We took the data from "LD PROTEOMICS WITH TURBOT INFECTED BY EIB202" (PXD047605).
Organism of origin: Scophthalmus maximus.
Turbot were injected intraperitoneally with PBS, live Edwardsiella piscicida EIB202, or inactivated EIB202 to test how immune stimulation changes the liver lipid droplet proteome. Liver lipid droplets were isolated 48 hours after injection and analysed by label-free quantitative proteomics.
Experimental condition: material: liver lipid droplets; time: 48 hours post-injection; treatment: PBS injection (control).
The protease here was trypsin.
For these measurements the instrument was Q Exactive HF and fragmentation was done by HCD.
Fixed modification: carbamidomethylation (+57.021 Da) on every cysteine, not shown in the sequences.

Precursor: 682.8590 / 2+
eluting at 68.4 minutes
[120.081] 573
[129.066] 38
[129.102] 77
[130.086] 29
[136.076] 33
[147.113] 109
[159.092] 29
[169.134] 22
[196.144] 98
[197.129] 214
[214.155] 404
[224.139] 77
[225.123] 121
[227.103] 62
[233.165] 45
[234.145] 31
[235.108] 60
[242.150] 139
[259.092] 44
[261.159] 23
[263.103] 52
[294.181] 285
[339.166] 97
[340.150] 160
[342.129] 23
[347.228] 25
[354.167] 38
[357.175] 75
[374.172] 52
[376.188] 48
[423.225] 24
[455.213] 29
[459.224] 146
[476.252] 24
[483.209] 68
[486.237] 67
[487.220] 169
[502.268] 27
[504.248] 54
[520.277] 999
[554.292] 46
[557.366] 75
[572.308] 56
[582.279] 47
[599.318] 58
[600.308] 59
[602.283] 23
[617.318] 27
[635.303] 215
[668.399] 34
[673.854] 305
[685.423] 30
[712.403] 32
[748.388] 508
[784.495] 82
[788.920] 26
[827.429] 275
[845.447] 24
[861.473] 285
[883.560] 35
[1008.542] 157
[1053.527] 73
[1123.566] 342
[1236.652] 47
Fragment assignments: 147.113 (y1) | 294.181 (y2) | 423.225 (y3) | 520.277 (y4) | 635.303 (y5) | 748.388 (y6) | 861.473 (y7) | 1008.542 (y8) | 1123.566 (y9) | 1236.652 (y10) | 242.150 (b2) | 357.175 (b3) | 504.248 (b4) | 845.447 (b7) | 129.102 (y1-H2O) | 130.086 (y1-NH3) | 502.268 (y4-H2O) | 224.139 (b2-H2O) | 225.123 (b2-NH3) | 339.166 (b3-H2O) | 340.150 (b3-NH3) | 486.237 (b4-H2O) | 487.220 (b4-NH3) | 599.318 (b5-H2O) | 600.308 (b5-NH3) | 712.403 (b6-H2O) | 827.429 (b7-H2O) | 1053.527 (b9-H2O) | 214.155 (a2) | 476.252 (a4) | 673.854 (parent-H2O^2) | 227.103 (int. PE) | 233.165 (int. FI-CO) | 235.108 (int. DF-CO) | 261.159 (int. FI) | 263.103 (int. DF) | 342.129 (int. DPE) | 374.172 (int. PEF) | 376.188 (int. LDF) | 455.213 (int. LDPE) | 120.081 (F immonium)
Best hit: QLDFILDPEFK
Probability: 99%
Modified residues: none
Calculated mass: 1363.7024 Da
Error: +0.8 ppm
Backbone bonds with an ion: 10 of 10
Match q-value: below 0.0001
Order not shown by the fragments: none